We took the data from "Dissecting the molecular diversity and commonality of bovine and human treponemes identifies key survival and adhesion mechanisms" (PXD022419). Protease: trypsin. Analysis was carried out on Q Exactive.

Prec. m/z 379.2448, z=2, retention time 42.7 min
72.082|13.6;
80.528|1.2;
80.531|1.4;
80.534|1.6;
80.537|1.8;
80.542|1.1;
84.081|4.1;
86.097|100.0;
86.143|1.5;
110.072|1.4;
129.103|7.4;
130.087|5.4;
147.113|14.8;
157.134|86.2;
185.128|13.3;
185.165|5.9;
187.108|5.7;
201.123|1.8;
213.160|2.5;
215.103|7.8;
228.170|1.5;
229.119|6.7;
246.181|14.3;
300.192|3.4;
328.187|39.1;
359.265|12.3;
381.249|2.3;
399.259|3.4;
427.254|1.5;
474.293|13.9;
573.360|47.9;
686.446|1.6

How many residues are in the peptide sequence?
Residues: 7.

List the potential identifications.
AIVDLVK
Conf.: 99%

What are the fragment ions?
V immonium 72.082
K-NH3 immonium 84.081
L/I immonium 86.097
y1-H2O 129.103
y1-NH3 130.087
y1 147.113
a2 157.134
b2 185.128
internal-IV-CO 185.165
internal-VD-CO 187.108
internal-DL-CO 201.123
internal-IV 213.160
internal-VD 215.103
y2-H2O 228.170
internal-DL 229.119
y2 246.181
internal-IVD 328.187
y3 359.265
internal-VDLV 427.254
y4 474.293
y5 573.360
y6 686.446

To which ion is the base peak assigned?
Peak at m/z 86.097, assigned L/I immonium: the immonium ion of leucine or isoleucine.

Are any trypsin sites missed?
Zero.